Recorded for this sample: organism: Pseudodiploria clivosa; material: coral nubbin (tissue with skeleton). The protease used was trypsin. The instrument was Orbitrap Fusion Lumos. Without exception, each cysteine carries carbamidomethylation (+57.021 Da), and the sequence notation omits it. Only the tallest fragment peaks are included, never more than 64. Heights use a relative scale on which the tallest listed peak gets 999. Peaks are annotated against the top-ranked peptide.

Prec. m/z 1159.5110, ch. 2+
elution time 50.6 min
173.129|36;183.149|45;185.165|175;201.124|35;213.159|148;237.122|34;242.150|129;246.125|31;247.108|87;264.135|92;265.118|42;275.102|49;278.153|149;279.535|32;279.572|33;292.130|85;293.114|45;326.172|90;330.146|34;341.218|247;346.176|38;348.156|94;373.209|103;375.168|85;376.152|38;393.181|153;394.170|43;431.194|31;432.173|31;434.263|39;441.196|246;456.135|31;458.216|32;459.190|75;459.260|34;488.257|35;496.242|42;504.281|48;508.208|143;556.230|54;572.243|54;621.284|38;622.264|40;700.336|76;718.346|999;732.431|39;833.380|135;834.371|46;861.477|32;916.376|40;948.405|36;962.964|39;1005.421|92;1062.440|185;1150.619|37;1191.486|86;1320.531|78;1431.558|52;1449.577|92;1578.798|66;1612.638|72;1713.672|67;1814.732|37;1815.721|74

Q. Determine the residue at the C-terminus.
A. Lysine, symbol K.

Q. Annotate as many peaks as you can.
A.
  278.15 y2 +MK
  393.18 y3 +D
  508.21 y4 +N(+0.98)
  621.28 y5 +L
  718.35 y6 +P
  833.38 y7 +D
  948.41 y8 +D
  1005.42 y9 +G
  1062.44 y10 +G
  1191.49 y11 +E
  1320.53 y12 +E
  1449.58 y13 +E
  1612.64 y14 +Y
  1713.67 y15 +T
  1814.73 y16 +T
  213.16 b2 +VL
  341.22 b3 +Q
  504.28 b4 +Y
  375.17 y3-H2O
  376.15 y3-NH3
  700.34 y6-H2O
  1431.56 y13-H2O
  185.17 a2
  237.12 int(YT-CO)
  242.15 int(LQ)
  247.11 int(YT-H2O)
  264.14 int(QY-CO)
  265.12 int(YT)
  275.10 int(YE-H2O)
  292.13 int(QY)
  293.11 int(YE)
  326.17 int(DPL)
  441.20 int(DDPL)
  572.24 int(PLN(+0.98)DM)
  1815.72 y16 isotope

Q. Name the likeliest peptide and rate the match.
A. VLQYTTYEEEGGDDPLN(+0.98)DMK
Estimated probability: 99%
Not ruled out: n/a

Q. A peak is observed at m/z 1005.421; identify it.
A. m/z 1005.421 = y9; the last 9 residues (GDDPLNDMK), charge 1+.